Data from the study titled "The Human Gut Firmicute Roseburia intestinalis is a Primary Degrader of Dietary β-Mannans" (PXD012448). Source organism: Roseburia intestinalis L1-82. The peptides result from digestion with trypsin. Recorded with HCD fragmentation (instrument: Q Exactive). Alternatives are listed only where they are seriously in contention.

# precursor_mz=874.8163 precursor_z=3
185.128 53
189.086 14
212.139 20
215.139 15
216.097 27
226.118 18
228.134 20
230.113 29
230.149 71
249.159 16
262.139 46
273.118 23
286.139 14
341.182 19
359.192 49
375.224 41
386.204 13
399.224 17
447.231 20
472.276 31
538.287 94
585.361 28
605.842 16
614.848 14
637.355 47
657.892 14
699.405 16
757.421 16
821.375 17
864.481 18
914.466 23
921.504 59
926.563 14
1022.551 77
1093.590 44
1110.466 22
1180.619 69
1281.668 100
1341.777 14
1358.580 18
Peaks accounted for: 262.139 (y2) | 375.224 (y3) | 538.287 (y4) | 637.355 (y5) | 864.481 (y7) | 921.504 (y8) | 1022.551 (y9) | 1093.590 (y10) | 1180.619 (y11) | 1281.668 (y12) | 230.149 (b2) | 359.192 (b3) | 472.276 (b4) | 585.361 (b5) | 699.405 (b6) | 926.563 (b8) | 614.848 (b11++) | 1341.777 (b12) | 212.139 (b2-H2O) | 341.182 (b3-H2O) | 605.842 (b11-H2O++) | 189.086 (int TS) | 215.139 (int IT) | 216.097 (int NT) | 228.134 (int LN) | 230.113 (int ATG) | 273.118 (int TGN) | 386.204 (int TGNI)
Shortlist:
1) TKELLNKVNTSITSATGNIVYLDK (prob. 99%)
Chemical formula: C115H196N30O39
Calculated monoisotopic mass: 2621.4276 Da
Precursor mass error: -0.2 ppm
Explained intensity: 81%
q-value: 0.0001
Observed mass: 2621.427 Da